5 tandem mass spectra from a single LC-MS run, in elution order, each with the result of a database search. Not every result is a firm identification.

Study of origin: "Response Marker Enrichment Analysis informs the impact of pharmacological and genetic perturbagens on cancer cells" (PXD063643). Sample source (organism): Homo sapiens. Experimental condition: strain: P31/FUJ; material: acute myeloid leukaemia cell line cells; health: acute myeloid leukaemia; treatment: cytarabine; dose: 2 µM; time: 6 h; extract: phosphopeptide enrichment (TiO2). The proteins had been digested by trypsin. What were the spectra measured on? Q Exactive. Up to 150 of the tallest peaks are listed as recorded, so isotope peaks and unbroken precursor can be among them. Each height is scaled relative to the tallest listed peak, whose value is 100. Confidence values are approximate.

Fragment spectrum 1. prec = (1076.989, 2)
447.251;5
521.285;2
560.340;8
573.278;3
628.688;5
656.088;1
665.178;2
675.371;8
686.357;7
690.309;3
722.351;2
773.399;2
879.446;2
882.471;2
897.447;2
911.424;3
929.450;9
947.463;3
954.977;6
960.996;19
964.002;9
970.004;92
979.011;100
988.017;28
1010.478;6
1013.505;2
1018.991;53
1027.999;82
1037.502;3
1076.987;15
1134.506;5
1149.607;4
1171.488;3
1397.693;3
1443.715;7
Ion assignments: 447.251 -> y4, 560.340 -> y5 +L, 675.371 -> y6 +D, 573.278 -> b5-98, 686.357 -> b6-98, 773.399 -> b7-98, 1027.999 -> prec-98^2, 1076.987 -> prec^2
Putative peptide: RYPSS(+79.97)ISS(+79.97)SPQKDLTQAK
Estimated confidence: long shot, 20%
Lower-ranked matches: RYPSS(+79.97)ISSS(+79.97)PQKDLTQAK - long shot, 15%; RYPS(+79.97)SISS(+79.97)SPQKDLTQAK - long shot, 15%; RYPS(+79.97)SISSS(+79.97)PQKDLTQAK - long shot, 10%; anything else - toss-up, 40%

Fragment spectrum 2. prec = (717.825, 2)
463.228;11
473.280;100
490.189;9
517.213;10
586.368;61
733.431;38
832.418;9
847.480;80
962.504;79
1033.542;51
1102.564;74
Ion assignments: 473.280 -> y4, 586.368 -> y5 +I, 733.431 -> y6 +F, 847.480 -> y7 +N, 962.504 -> y8 +D, 1033.542 -> y9 +A, 1102.564 -> y10-98, 490.189 -> b5-98
Putative peptide: SFS(+79.97)ADNFIGIQR
Estimated confidence: very likely, 95%
Lower-ranked matches: none

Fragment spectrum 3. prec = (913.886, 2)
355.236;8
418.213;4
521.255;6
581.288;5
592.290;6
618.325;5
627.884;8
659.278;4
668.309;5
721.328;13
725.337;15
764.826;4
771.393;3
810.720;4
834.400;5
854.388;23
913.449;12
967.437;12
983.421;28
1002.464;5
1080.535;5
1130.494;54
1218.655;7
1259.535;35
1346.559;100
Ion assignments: 418.213 -> y3 +GWR, 581.288 -> y4 +Y, 668.309 -> y5 +S, 725.337 -> y6 +G, 854.388 -> y7 +E, 983.421 -> y8 +E, 1130.494 -> y9 +F, 1259.535 -> y10 +E, 1346.559 -> y11 +S, 721.328 -> y12-18^2, 764.826 -> y13-18^2
Putative peptide: S(+79.97)LSLSEFEEGSYGWR
Estimated confidence: toss-up, 55%
Lower-ranked matches: SLS(+79.97)LSEFEEGSYGWR - toss-up, 40%

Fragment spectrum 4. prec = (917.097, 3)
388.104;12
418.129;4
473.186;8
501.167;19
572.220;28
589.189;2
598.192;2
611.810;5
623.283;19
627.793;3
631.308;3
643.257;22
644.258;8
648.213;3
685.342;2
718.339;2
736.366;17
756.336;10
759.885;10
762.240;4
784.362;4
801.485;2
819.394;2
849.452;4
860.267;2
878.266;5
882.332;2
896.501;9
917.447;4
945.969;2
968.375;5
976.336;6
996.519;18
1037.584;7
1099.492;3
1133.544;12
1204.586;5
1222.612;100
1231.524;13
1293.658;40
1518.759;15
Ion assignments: 623.283 -> y6, 736.366 -> y7 +L, 849.452 -> y8 +I, 996.519 -> y9 +F, 1222.612 -> y11 +PE, 611.810 -> y11^2, 1293.658 -> y12 +A, 1518.759 -> y14 +PQ, 759.885 -> y14^2, 1231.524 -> b11, 598.192 -> b5-18, 631.308 -> b6-98, 718.339 -> b7-98, 1133.544 -> b11-98
Putative peptide: T(+79.97)PSYSISSTLNPQAPEFILGC(+57.02)TASK
Estimated confidence: toss-up, 55%
Lower-ranked matches: TPS(+79.97)YSISSTLNPQAPEFILGC(+57.02)TASK - long shot, 20%; TPSYS(+79.97)ISSTLNPQAPEFILGC(+57.02)TASK - long shot, 10%; anything else - long shot, 15%

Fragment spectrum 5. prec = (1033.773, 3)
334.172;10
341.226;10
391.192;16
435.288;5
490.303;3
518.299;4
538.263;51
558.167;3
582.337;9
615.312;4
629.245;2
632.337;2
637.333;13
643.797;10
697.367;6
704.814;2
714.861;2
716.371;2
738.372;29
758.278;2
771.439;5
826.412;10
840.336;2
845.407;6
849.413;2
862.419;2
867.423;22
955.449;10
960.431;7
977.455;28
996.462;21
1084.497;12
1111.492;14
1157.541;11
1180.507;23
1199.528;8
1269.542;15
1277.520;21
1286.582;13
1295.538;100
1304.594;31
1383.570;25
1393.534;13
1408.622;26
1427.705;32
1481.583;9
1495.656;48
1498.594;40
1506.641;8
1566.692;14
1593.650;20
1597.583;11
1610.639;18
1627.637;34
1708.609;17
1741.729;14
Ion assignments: 391.192 -> y3 +ESR, 538.263 -> y4 +F, 637.333 -> y5 +V, 738.372 -> y6 +T, 867.423 -> y7 +E, 996.462 -> y8 +E, 1111.492 -> y9 +D, 1393.534 -> y11 +DS(+79.97), 1593.650 -> y13 +SL, 1383.570 -> y24^2, 334.172 -> b3 +YGL, 518.299 -> b5 +LA, 632.337 -> b6 +N, 862.419 -> b8 +TE, 977.455 -> b9 +D, 1304.594 -> b12 +PTE, 849.413 -> y7-18, 1180.507 -> y10-98, 1295.538 -> y11-98, 1408.622 -> y12-98, 704.814 -> y12-98^2, 1495.656 -> y13-98, 1566.692 -> y14-98, 615.312 -> b6-17, 716.371 -> b7-17, 845.407 -> b8-17, 960.431 -> b9-17, 1157.541 -> b11-18, 1286.582 -> b12-18, 490.303 -> a5
Putative peptide: YGLLANTEDPTEMASLDS(+79.97)DEETVFESR
Estimated confidence: near certain, 99%
Lower-ranked matches: none